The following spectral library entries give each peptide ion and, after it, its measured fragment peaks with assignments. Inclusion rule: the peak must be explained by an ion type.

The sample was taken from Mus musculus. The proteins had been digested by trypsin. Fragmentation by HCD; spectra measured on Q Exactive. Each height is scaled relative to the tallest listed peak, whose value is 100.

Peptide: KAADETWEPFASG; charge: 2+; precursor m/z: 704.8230
120.081 34 imm. F
159.091 24 imm. W
163.071 23 y2
216.097 11 y3-H2O
234.106 7 y3
316.164 38 int(PFA)
403.197 9 int(PFAS)
466.209 6 b8++
478.227 22 y5
514.735 9 b9++
515.244 26 b5
598.282 7 b6-H2O
616.292 13 b6
774.379 12 a7
802.365 33 b7
903.414 5 a8
913.399 8 b8-H2O
931.412 100 b8
1147.539 6 a10
1175.542 5 b10
Est. probability: 0.99